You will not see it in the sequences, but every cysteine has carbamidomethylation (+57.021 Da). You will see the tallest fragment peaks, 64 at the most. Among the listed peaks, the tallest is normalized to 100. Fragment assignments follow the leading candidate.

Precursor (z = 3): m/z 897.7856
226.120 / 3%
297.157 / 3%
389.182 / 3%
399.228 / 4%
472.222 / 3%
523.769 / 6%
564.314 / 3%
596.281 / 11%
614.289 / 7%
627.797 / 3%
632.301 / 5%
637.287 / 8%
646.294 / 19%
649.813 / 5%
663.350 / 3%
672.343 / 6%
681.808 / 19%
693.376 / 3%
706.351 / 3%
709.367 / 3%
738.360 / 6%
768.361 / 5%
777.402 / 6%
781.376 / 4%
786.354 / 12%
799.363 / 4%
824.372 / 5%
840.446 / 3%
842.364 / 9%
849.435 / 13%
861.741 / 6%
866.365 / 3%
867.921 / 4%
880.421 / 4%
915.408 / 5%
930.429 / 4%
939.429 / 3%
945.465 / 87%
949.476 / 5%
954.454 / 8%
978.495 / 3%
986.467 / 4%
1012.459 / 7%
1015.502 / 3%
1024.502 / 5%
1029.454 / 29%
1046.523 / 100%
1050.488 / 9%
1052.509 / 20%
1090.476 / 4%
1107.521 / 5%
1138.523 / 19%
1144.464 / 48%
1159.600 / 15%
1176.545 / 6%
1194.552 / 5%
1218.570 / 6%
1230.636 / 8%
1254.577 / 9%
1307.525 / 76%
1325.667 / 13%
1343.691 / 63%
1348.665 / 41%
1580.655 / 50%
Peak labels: y10 = 945.465; y11 = 1046.523; y11++ = 523.769; y12 = 1159.600; y14 = 1343.691; y14++ = 672.343; y16++ = 777.402; b3 = 226.120; b4 = 297.157; b8 = 768.361; b12 = 1138.523; b14 = 1348.665; y14-H2O = 1325.667; y14-H2O++ = 663.350; b13-NH3 = 1218.570; int. PSLT = 399.228; int. PDMK = 472.222
Proposed sequence: GPAAPDMKPSADPIPSLTPGNTADSGVK, high
Molecular formula: C115H187N31O41S
Intensity explained: 44%
Bond coverage: 8 of 27
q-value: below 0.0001
Protein match: Family A protein (TGRH88_065470, A0A7J6JVM5)
Residues: 261-288
Taxon: Toxoplasma gondii
Order taken from the database: G1-A3, P5-K8, P9-D12, P13-I14, P15-S16, P19-K28

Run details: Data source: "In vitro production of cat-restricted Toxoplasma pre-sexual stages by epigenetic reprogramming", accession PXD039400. Species in the dataset: Homo sapiens and Toxoplasma gondii RH. Experimental condition: strain: RH AP2XII-1 mAID / AP2XI-2 mAID; material: infected human foreskin fibroblast cells; genotype: AP2XII-1 and AP2XI-2 conditional double knockdown (auxin-inducible degron); treatment: indole-3-acetic acid (AP2 depletion); time: 48 h; medium: DMEM with 10% fetal bovine serum. The digest was prepared with trypsin. Instrument used: Q Exactive HF.